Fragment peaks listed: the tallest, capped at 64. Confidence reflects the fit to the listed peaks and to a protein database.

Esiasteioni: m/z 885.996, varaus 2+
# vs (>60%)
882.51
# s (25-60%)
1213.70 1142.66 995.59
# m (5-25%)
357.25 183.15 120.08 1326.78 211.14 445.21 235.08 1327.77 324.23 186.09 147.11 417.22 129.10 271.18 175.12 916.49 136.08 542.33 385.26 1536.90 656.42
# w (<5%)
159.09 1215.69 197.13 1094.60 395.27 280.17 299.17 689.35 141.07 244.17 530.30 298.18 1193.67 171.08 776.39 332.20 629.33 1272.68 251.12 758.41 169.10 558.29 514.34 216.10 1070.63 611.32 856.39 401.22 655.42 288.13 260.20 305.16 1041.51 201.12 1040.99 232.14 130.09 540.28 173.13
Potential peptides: {"M(ox)SPILAFLPEVATPLR": "almost certain, 99%"}
PTMs: oxidation on M1
Elemental formula: C82H135N19O22S
Share of listed intensity explained: 76%
Backbone bonds with an ion: 9 of 15
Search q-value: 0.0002
Protein's organism: Trypanosoma brucei
Measured neutral mass: 1769.977 Da
Order not shown by the fragments: M1-S2, P3-I4, P9-E10, V11-T13, P14-L15
Ions assigned:
* 882.51 = y8
* 1213.70 = y11
* 1142.66 = y10
* 995.59 = y9
* 183.15 = int(PI-28)
* 120.08 = imm(F)
* 1326.78 = y12
* 211.14 = int(PI)
* 445.21 = b4
* 235.08 = b2
* 324.23 = int(PIL)
* 417.22 = a4
* 271.18 = y2-17
* 175.12 = y1
* 542.33 = int(PILAF)
* 385.26 = y3
* 1536.90 = y14
* 656.42 = y6
* 395.27 = int(PILA)
* 280.17 = int(SPI-18)
* 530.30 = a5
* 298.18 = int(SPI)
* 171.08 = b2-64
* 776.39 = b7
* 332.20 = int(LAF)
* 629.33 = b6
* 558.29 = b5
* 611.32 = b6-18
* 655.42 = int(PILAFL)
* 540.28 = b5-18

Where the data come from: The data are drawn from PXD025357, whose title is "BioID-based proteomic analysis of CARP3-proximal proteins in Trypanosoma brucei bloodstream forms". The biological material was derived from Trypanosoma brucei. The study asks which proteins lie close to the flagellar tip protein CARP3, which is needed for social motility and tsetse fly salivary gland colonization in Trypanosoma brucei. Recorded for this sample: material: cells; time: bloodstream form. Proteins were cut into peptides with trypsin. MS instrument: Q Exactive. Multiply charged fragments may be listed at their singly charged m/z, since the data were charge-deconvoluted.